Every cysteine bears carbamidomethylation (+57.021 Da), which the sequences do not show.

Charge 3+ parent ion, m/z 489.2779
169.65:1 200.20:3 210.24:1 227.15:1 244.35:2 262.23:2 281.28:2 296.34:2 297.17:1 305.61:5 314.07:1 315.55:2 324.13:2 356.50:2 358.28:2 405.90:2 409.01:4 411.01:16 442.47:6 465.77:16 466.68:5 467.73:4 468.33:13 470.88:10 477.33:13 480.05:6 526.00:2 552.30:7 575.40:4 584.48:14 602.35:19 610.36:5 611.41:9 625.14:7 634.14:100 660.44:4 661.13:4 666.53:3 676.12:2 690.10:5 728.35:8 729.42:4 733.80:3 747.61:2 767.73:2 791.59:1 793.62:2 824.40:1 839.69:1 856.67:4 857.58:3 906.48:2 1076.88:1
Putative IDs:
1. AKVNM(ox)PAKPAPPTK | 99%
Modified residues: oxidation on M5; Elemental formula: C65H112N18O18S; Calculated mass: 1464.8123 Da; Precursor mass error: -0.3 ppm; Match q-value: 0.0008; Source protein: Cytoskeleton-associated protein 5 (CKAP5, Q14008); Species: Homo sapiens; Precursor neutral mass: 1464.812 Da; Residues whose order the peaks leave open: N4-A7, P11-T13
Peak assignments:
200.20: b2
442.47: y4
465.77: y13 3+
468.33: b9-H2O 2+
477.33: b9 2+
575.40: y11-H2O 2+
584.48: y11 2+
610.36: y6
634.14: y12 2+
660.44: b13 2+
728.35: b7
729.42: b7 isotope
856.67: b8

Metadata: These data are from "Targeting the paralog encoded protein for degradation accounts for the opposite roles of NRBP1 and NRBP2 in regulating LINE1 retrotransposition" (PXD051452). Sample origin: Homo sapiens. Sample conditions: strain: MCF-7; material: cells; extract: immunoprecipitate, in-gel trypsin digest. Proteins were digested with trypsin. The fragment scans are low resolution (about ±0.5 m/z).